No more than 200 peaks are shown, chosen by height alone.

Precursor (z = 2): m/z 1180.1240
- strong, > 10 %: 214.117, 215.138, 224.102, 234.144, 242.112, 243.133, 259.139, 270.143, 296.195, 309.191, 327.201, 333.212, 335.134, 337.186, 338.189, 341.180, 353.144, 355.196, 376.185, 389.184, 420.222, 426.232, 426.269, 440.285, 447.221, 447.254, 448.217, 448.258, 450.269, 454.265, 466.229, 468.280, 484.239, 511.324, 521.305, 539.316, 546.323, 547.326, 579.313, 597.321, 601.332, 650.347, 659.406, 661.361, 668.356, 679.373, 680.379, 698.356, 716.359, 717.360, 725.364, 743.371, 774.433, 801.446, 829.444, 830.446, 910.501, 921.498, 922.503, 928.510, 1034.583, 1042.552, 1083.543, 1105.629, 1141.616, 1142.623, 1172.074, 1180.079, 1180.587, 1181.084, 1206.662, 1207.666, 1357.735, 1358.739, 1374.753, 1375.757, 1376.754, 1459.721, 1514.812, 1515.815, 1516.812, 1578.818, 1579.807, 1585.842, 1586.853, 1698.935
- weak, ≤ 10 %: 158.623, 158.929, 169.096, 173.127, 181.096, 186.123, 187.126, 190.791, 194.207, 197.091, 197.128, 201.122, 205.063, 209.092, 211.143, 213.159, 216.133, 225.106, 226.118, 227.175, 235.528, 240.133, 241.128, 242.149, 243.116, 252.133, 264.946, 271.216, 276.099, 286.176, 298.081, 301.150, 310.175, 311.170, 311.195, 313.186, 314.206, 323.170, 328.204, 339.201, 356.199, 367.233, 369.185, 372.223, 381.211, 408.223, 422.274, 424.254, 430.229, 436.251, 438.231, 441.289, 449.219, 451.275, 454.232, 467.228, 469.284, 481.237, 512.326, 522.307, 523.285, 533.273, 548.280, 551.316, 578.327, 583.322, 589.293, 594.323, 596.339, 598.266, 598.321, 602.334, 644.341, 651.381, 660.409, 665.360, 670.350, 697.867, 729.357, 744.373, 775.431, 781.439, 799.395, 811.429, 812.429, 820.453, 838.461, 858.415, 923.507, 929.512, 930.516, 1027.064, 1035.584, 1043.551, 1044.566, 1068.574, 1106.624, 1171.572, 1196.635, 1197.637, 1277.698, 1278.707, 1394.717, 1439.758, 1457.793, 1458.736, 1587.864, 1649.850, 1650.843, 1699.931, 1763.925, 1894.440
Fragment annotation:
234.144: y2 +SK
333.212: y3 +V
447.254: y4 +N
546.323: y5 +V
659.406: y6 +I
774.433: y7 +D
921.498: y8 +F
1034.583: y9 +L
1105.629: y10 +A
1206.662: y11 +T
1277.698: y12 +A
1374.753: y13 +P
1578.818: y15 +GM[+15.9949]
1649.850: y16 +A
243.133: b2 +IE
484.239: b5 +PGS
597.321: b6 +I
781.439: b8 +LA
838.461: b9 +G
216.133: y2-H2O
430.229: y4-NH3
1357.735: y13-NH3
679.373: y13-NH3++
1457.793: y14-CH4SO
1514.812: y15-CH4SO
1585.842: y16-CH4SO
1698.935: y17-CH4SO
466.229: b5-H2O
579.313: b6-H2O
820.453: b9-H2O
215.138: a2
224.102: PGS-H2O internal
242.112: PGS internal
242.149: LAG internal
252.133: PAT-H2O internal
270.143: PAT internal
276.099: AGM[+15.9949] internal
286.176: TAL internal
296.195: SIL-H2O internal
301.150: NVS internal
313.186: VNV internal
314.206: SIL internal
327.201: IVN internal
341.180: PATA internal
355.196: PGSI internal
376.185: LFD internal
389.184: LAGM[+15.9949] internal
426.269: IVNV internal
447.221: ALFD internal
454.265: PATAL internal
468.280: PGSIL internal
539.316: PGSILA internal
601.332: PATALF internal
225.106: PGS-H2O internal M+1
243.116: PGS internal M+1
328.204: IVN internal M+1
356.199: PGSI internal M+1
448.258: y4 M+1
467.228: b5-H2O M+1
469.284: PGSIL internal M+1
547.326: y5 M+1
598.321: b6 M+1
602.334: PATALF internal M+1
660.409: y6 M+1
775.431: y7 M+1
922.503: y8 M+1
923.507: y8 M+2
1035.584: y9 M+1
1106.624: y10 M+1
1207.666: y11 M+1
1278.707: y12 M+1
1358.739: y13-NH3 M+1
1375.757: y13 M+1
1376.754: y13 M+2
1515.815: y15-CH4SO M+1
1516.812: y15-CH4SO M+2
1579.807: y15 M+1
1586.853: y16-CH4SO M+1
1587.864: y16-CH4SO M+2
1650.843: y16 M+1
1699.931: y17-CH4SO M+1
Best candidate: IEPGSILAGM[+15.9949]PATALFDIVNVSK (firm)
PTMs: oxidation on M10
Elemental formula: C106H175N25O33S
Calculated monoisotopic mass: 2358.2505 Da
Intensity explained: 55%
Bonds covered: 18 of 22
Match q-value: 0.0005
From protein: Efflux transporter, RND family, MFP subunit (Fjoh_1267, A5FKH6)
Taxon: Flavobacterium johnsoniae

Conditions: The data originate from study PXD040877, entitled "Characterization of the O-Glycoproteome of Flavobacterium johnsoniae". Derived from Flavobacterium johnsoniae UW101. The protease here was trypsin. For these measurements the instrument was Orbitrap Fusion Lumos.